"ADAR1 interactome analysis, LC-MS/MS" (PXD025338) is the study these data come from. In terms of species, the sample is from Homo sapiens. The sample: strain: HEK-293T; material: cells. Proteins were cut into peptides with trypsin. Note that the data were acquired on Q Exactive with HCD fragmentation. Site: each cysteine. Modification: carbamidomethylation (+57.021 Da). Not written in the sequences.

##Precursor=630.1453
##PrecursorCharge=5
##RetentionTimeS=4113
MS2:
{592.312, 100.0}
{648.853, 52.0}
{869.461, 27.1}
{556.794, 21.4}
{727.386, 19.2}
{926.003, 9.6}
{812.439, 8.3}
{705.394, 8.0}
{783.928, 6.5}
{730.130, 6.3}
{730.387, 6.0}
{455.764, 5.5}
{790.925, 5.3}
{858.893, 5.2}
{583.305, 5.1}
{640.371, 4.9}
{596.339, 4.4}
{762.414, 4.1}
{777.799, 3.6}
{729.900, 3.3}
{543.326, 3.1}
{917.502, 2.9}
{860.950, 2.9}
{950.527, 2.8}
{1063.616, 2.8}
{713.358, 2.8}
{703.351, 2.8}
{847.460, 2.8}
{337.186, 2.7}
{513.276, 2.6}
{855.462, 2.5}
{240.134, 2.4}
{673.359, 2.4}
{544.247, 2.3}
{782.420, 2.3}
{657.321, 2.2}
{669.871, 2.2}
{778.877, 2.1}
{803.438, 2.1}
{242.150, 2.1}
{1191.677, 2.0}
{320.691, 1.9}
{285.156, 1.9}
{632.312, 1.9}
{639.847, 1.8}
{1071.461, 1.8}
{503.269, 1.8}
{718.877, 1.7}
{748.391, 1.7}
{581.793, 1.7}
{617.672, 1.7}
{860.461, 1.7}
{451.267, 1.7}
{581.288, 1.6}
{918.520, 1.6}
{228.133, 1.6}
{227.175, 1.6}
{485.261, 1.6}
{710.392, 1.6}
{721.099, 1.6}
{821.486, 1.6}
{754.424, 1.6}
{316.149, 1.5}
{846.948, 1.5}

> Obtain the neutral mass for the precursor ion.
Evaluating 5 × (m/z − 1.00728) gives 3145.690 Da.

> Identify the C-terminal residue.
The residue is arginine (R).

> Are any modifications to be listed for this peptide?
None to report.

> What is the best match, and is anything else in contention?
ITVHKELELQFDLGNLLASDRNPPTGLR 0.99

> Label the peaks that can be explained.
y11^2+ (592.312), y12^2+ (648.853), b15^2+ (869.461), y10^2+ (556.794), b12^2+ (727.386), b16^2+ (926.003), b14^2+ (812.439), y13^2+ (705.394), b13^2+ (783.928), y8^2+ (455.764), y15^2+ (790.925), y11-18^2+ (583.305), y6 (640.371), b10^2+ (596.339), y14^2+ (762.414), y5 (543.326), b15-17^2+ (860.950), b8 (950.527), b9 (1063.616), y16^2+ (847.460), y9^2+ (513.276), y15-17^2+ (782.420), b11^2+ (669.871), b14-18^2+ (803.438), int LQ (242.150), b10 (1191.677), y6^2+ (320.691), int LGN (285.156), y12-18^2+ (639.847), b12-17^2+ (718.877), b16^3+ (617.672), b15-18^2+ (860.461), b4 (451.267), int NL (228.133), int LL (227.175), b12^3+ (485.261), b7 (821.486), y7 (754.424)